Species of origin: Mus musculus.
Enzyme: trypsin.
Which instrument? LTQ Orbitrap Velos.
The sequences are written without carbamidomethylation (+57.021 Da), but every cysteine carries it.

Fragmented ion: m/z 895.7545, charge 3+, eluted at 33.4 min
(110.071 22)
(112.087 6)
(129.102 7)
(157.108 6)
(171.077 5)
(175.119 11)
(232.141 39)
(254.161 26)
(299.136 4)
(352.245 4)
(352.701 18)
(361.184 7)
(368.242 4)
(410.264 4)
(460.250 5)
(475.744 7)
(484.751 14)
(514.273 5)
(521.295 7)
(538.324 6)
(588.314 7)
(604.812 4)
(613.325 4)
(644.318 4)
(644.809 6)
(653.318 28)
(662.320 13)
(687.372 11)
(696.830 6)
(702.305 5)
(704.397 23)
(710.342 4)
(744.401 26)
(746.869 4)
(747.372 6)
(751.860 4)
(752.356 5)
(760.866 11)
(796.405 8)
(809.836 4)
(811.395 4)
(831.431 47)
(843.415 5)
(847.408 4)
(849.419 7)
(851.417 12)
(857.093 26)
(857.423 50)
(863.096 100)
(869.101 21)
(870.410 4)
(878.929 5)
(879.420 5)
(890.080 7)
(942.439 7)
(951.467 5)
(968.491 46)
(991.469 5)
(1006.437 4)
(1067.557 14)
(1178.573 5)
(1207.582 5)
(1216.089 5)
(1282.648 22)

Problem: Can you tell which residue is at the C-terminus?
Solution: Residue: arginine (R).

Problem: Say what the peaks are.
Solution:
* 175.119 = y1 +R
* 232.141 = y2 +G
* 361.184 = y3 +E
* 460.250 = y4 +V
* 588.314 = y5 +Q
* 687.372 = y6 +V
* 744.401 = y7 +G
* 831.431 = y8 +S
* 968.491 = y9 +H
* 484.751 = y9^2+
* 1067.557 = y10 +V
* 1282.648 = y12 +SQ
* 942.439 = y18^2+
* 254.161 = b2 +RP
* 410.264 = b3 +R
* 538.324 = b4 +Q
* 702.305 = b12^2+
* 157.108 = y1-H2O
* 951.467 = y9-NH3
* 475.744 = y9-H2O^2+
* 1178.573 = y11-NH3
* 1216.089 = y23-H3PO4^2+
* 521.295 = b4-NH3
* 704.397 = b6-H3PO4
* 352.701 = b6-H3PO4^2+
* 653.318 = b12-H3PO4^2+
* 696.830 = b13-H3PO4^2+
* 760.866 = b14-H3PO4^2+
* 878.929 = b16-H3PO4^2+
* 863.096 = precursor-H3PO4^3+
* 890.080 = precursor-NH3^3+
* 110.071 = imm(H)
* 112.087 = imm(R-NH3)

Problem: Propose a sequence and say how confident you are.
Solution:
- RPRQPS(+79.97)PSQSSDSQVHSGVQVEGR (confidence 0.98)

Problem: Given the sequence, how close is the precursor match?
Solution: With a calculated m/z of 895.7545, the error comes to 0.0 ppm.

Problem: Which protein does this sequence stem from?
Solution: Filaggrin (Q61570), residues 208 to 231; it is shared, with other genes numbering 2.